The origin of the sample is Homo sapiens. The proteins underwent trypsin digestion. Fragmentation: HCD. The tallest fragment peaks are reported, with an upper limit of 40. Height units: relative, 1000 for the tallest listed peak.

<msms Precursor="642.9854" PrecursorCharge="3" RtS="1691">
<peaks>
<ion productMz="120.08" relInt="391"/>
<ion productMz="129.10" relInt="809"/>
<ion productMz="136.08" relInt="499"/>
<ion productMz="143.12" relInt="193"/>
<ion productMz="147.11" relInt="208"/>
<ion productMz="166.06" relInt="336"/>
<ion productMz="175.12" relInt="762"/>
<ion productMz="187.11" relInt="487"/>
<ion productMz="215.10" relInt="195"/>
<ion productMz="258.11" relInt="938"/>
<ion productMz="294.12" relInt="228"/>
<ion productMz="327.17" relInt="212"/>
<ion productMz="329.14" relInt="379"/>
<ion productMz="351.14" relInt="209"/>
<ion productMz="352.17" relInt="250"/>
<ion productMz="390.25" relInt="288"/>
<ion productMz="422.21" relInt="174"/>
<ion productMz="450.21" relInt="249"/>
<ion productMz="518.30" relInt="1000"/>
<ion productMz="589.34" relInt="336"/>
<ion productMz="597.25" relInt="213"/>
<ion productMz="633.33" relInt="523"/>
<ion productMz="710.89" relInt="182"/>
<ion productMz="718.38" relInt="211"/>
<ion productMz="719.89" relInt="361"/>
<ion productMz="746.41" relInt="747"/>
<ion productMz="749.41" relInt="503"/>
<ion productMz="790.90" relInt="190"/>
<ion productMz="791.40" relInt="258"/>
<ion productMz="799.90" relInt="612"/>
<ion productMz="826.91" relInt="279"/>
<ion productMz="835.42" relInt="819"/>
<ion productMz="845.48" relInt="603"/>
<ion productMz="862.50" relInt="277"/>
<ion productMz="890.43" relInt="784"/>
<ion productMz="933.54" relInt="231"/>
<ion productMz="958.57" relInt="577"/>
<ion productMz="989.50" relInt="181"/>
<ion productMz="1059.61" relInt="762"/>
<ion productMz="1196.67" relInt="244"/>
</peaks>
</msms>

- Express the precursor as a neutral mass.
  A neutral mass of 1925.934 Da follows from (m/z − 1.00728) × 3.

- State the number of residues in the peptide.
  A total of 17 residues.

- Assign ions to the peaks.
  [(175.12, "y1"), (518.30, "y4"), (633.33, "y5"), (746.41, "y6"), (845.48, "y7"), (958.57, "y8"), (1059.61, "y9"), (1196.67, "y10"), (719.89, "y13^2+"), (799.90, "y14^2+"), (835.42, "y15^2+"), (258.11, "b2"), (329.14, "b3"), (710.89, "y13-18^2+"), (790.90, "y14-18^2+"), (791.40, "y14-17^2+"), (826.91, "y15-17^2+")]

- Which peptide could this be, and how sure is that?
  1) [Carbamyl]-DVAC[Carbamidomethyl]GANHTLVLDSQKR, probability 0.99

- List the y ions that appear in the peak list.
  y1, y4, y5, y6, y7, y8, y9, y10, y13, y14 and y15.

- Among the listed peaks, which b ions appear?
  b2 and b3.

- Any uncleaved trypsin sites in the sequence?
  Yes: after K16 (1 in all).

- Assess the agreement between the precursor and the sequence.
  Compared with the calculated m/z (642.9865), the error amounts to -1.8 ppm.